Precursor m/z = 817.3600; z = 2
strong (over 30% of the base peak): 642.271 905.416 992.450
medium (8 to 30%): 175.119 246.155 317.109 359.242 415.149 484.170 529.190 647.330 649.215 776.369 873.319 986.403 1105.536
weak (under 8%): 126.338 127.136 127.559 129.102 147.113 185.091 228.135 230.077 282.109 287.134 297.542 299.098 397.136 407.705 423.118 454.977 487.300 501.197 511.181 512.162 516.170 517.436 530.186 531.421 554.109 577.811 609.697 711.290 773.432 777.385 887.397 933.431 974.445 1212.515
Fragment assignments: {"175.119": "y1", "246.155": "y2", "359.242": "y3", "487.300": "y4", "647.330": "y5", "776.369": "y6", "905.416": "y7", "992.450": "y8", "1105.536": "y9", "415.149": "b4", "529.190": "b5", "642.271": "b6", "887.397": "y7-H2O", "974.445": "y8-H2O", "282.109": "b3-H2O", "397.136": "b4-H2O", "511.181": "b5-H2O", "512.162": "b5-NH3", "711.290": "b7-H2O", "185.091": "a2", "501.197": "a5", "228.135": "int NL", "230.077": "int DN", "299.098": "int SDN-H2O", "317.109": "int SDN"}
Peptide call: [Gln->pyro-Glu]-QTSDNLSEEC[Carbamidomethyl]QLAR (prob. 99%)
Precursor error: +0.3 ppm
Explained intensity: 76%
Protein match: Aftiphilin (AFTPH, Q6ULP2)
Location: 502-515
Protein's organism: Homo sapiens
Measured neutral mass: 1632.705 Da
Order not shown by the fragments: Q1-D4

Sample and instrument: Sample species: Homo sapiens. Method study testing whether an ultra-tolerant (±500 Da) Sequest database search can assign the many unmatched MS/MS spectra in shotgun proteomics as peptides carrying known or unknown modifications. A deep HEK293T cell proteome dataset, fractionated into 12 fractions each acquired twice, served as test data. The sample: strain: HEK293T; material: cells; method: Q Exactive, data-dependent MS/MS. Peptides were generated by digestion with trypsin. Fragmentation type: HCD.